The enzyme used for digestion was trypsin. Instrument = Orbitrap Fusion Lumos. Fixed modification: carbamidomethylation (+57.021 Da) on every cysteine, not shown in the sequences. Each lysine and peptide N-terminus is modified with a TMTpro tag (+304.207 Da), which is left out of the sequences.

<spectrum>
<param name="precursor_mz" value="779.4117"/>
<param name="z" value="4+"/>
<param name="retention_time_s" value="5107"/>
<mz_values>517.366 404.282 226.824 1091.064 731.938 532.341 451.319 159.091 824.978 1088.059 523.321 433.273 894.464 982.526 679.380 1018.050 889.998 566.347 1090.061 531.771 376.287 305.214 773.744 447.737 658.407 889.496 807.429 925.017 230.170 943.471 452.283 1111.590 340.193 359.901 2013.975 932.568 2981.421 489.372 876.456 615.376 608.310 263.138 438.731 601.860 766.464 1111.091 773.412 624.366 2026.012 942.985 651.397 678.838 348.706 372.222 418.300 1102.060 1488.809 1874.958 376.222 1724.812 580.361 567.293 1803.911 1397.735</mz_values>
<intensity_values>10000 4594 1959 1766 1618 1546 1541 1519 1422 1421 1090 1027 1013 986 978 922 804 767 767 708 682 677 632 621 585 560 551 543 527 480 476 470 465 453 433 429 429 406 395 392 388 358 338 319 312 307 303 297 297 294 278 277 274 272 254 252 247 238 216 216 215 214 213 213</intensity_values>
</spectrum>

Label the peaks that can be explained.
immonium W 159.091 | tag ion 305.214 | b1 433.273 | y1 451.319 | b2 532.341 | y2 580.361 | y8^2+ 601.860 | b3-CH4SO 615.376 | y3 651.397 | y9^2+ 658.407 | b3 679.380 | y10^2+ 731.938 | b4 807.429 | y11^2+ 824.978 | b5-H2O 876.456 | y12^2+ 889.496 | y12^2+ isotope 889.998 | b5 894.464 | y13^2+ 925.017 | y6 932.568 | y14^2+ 982.526 | y15^2+ 1018.050 | y16^2+ 1111.091 | y16^2+ isotope 1111.590

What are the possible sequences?
1) QVM[+15.9949]QSWADAEWFLNRPALAEK (prob. 99%)

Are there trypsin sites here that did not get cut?
Missed sites: 0.